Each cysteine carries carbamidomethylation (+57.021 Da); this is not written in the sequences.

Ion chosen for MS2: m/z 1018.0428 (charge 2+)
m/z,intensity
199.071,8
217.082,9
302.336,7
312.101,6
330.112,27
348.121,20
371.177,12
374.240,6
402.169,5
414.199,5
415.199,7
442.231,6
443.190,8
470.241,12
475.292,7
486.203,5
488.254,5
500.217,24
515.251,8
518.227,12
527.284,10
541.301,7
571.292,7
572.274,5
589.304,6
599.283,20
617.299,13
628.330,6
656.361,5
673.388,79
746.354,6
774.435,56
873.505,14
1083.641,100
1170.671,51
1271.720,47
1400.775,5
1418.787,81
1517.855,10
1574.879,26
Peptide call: ESMLGVFTSPLVTPTTNIK, probability 99%
Precursor error: +0.2 ppm | Intensity explained: 86% | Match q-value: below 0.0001 | Observed mass: 2034.071 Da | Residues the ladder does not order: E1-S2, P10-L11, P14-T15, N17-K19
Fragment annotation:
ion	m/z
b2-H2O	199.071
b2	217.082
b3-H2O	330.112
b3	348.121
y3	374.240
internal PTTN	414.199
y4	475.292
b5-H2O	500.217
b5	518.227
internal PTTNI	527.284
a6	589.304
b6-H2O	599.283
b6	617.299
y6-NH3	656.361
y6	673.388
b7-H2O	746.354
y7	774.435
y8	873.505
y10	1083.641
y11	1170.671
y12	1271.720
y13-H2O	1400.775
y13	1418.787
y14	1517.855
y15	1574.879

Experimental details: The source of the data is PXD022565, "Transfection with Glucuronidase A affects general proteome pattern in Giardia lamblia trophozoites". The origin of the sample is Giardia duodenalis assemblage B. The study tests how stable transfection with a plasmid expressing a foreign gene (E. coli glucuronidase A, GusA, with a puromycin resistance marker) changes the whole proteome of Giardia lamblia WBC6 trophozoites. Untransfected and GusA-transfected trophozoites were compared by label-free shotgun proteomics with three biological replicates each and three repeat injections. Recorded for this sample: strain: WBC6; material: trophozoites; genotype: wild type (untransfected); medium: modified TYI-S-33. Digested with trypsin. Acquired on Q Exactive HF with HCD.